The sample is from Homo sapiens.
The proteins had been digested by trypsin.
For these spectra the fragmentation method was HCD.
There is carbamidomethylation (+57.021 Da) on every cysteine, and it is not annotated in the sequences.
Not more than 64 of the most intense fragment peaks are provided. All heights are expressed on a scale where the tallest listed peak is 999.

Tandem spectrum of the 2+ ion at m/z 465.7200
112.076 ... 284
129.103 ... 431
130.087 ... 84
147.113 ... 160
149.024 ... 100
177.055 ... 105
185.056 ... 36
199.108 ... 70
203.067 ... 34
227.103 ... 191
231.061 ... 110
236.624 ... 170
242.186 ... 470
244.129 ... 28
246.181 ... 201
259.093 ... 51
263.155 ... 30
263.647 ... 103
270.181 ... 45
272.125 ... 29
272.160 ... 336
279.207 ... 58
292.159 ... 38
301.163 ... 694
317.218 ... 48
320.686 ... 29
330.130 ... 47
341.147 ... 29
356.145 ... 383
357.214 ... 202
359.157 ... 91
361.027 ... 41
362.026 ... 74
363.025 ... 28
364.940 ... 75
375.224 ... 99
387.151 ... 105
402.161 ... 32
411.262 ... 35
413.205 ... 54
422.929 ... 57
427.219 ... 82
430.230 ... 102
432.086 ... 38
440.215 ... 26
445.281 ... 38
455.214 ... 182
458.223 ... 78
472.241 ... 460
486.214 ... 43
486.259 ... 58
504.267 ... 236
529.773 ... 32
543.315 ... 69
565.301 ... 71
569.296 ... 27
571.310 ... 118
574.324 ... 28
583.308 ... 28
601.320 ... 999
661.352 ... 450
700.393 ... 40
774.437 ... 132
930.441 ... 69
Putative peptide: DDVPEEVK, fairly confident, 90%
Calculated monoisotopic mass: 929.4342 Da | Mass error: -9.4 ppm | Share of listed intensity explained: 47% | Backbone bonds with an ion: 6 of 7 | Protein's organism: Homo sapiens | Order not fixed by the main ion series: none
Peak annotations: 147.113 y1; 246.181 y2; 375.224 y3; 504.267 y4; 601.320 y5; 301.163 y5++; 700.393 y6; 231.061 b2; 330.130 b3; 129.103 y1-H2O; 130.087 y1-NH3; 357.214 y3-H2O; 486.259 y4-H2O; 583.308 y5-H2O; 292.159 y5-H2O++; 203.067 a2; 930.441 precursor; 356.145 PEE internal; 455.214 VPEE internal